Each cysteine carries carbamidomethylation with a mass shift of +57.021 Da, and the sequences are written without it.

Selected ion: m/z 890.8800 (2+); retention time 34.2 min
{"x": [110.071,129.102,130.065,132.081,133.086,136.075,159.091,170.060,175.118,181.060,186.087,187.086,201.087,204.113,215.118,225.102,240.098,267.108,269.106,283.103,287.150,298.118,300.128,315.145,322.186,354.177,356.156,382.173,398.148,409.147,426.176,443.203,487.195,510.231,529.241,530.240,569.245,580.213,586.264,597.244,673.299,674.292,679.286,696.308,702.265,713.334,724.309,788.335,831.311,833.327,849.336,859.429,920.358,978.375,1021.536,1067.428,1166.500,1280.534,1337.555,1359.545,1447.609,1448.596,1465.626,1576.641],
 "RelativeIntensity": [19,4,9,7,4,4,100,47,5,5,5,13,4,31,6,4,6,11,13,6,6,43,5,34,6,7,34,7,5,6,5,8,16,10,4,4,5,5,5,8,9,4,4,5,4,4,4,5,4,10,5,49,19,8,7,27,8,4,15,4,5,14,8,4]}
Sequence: WQQGNVFSCSVMHEA via the M+1 peak
Posterior probability: 90%
Calculated monoisotopic mass: 1778.7505 Da; Matched intensity: 61%; Bond coverage: 11 of 14
Assigned peaks:
y3 +HEA: 356.156
y4 +M: 487.195
y5 +V: 586.264
y6 +S: 673.299
y7 +C: 833.327
y8 +S: 920.358
y9 +F: 1067.428
y10 +V: 1166.500
y11 +N: 1280.534
y12 +G: 1337.555
y13 +Q: 1465.626
b2 +WQ: 315.145
b3 +Q: 443.203
b6 +GNV: 713.334
y2-H2O: 201.087
y13-H2O: 1447.609
y13-NH3: 1448.596
y13-H2O++: 724.309
y14-NH3: 1576.641
y14-H2O++: 788.335
b2-NH3: 298.118
b3-NH3: 426.176
b5-NH3: 597.244
b6-NH3: 696.308
a2: 287.150
internal QG: 186.087
internal HE: 267.108
internal MH: 269.106
internal QGN: 300.128
internal MHE: 398.148
imm(H): 110.071
imm(W): 159.091

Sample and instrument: Sample: Homo sapiens. The spectra were recorded with HCD fragmentation.